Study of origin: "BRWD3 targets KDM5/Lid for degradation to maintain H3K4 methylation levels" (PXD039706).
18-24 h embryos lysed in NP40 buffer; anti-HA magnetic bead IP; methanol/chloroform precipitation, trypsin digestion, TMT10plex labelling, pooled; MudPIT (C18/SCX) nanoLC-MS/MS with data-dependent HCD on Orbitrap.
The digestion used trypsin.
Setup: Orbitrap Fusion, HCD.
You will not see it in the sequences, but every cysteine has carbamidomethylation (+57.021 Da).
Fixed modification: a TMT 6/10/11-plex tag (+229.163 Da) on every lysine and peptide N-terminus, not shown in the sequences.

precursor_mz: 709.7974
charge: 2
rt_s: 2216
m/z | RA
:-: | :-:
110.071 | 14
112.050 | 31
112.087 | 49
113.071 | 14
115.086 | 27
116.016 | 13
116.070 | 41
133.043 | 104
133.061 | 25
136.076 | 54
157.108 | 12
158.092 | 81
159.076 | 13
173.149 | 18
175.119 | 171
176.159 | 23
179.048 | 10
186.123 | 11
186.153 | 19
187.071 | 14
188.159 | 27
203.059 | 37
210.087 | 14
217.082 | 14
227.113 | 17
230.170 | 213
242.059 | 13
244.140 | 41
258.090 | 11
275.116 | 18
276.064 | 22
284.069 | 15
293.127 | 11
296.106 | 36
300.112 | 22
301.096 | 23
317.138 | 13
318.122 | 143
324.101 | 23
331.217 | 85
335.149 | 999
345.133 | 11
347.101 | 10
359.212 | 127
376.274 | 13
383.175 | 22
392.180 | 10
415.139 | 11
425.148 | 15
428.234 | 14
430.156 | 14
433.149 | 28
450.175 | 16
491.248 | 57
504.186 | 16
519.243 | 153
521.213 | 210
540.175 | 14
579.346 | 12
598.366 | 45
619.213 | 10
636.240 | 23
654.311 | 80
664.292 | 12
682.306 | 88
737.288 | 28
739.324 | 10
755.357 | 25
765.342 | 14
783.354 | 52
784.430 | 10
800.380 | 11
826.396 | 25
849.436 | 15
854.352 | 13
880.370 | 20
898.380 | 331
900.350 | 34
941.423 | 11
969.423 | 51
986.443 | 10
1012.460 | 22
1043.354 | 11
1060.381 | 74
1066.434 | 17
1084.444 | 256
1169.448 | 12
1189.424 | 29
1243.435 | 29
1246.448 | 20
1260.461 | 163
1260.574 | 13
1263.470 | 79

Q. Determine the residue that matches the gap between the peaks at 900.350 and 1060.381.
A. The spacing comes out at 160.031. That corresponds to cysteine (C) with carbamidomethylation, residue mass 160.031.

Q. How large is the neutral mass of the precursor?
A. 1417.580 Da, the result of (m/z minus 1.00728) times 2.

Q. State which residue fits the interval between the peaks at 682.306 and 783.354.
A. The step is 101.048; threonine (T) has residue mass 101.048 and matches it.

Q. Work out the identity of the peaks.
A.
  175.119 y1
  335.149 y2
  450.175 y3
  521.213 y4
  636.240 y5
  737.288 y6
  900.350 y7
  1060.381 y8
  359.212 b1
  519.243 b2
  682.306 b3
  783.354 b4
  898.380 b5
  969.423 b6
  1084.444 b7
  157.108 y1-H2O
  158.092 y1-NH3
  317.138 y2-H2O
  318.122 y2-NH3
  433.149 y3-NH3
  504.186 y4-NH3
  619.213 y5-NH3
  1043.354 y8-NH3
  664.292 b3-H2O
  765.342 b4-H2O
  880.370 b5-H2O
  1066.434 b7-H2O
  331.217 a1
  491.248 a2
  654.311 a3
  755.357 a4
  941.423 a6
  159.076 int. DA-CO
  187.071 int. DA
  217.082 int. TD
  276.064 int. DC
  296.106 int. CY-CO
  324.101 int. CY
  347.101 int. ADC
  425.148 int. CYT
  540.175 int. CYTD
  112.087 imm(R-NH3)
  133.043 imm(C(cam))
  136.076 imm(Y)
  230.170 cleaved tag

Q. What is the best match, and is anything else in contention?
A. ECYTDADCR (confidence 99%)

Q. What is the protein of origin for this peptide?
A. Papilin (Ppn, Q868Z9), residues 2472 to 2480; number of other genes with the same peptide: 1.

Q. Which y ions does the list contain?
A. y1, y2, y3, y4, y5, y6, y7 and y8.

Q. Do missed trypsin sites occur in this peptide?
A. Count: 0.

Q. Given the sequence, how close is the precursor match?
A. m/z (calc) = 709.7975; error = -0.2 ppm.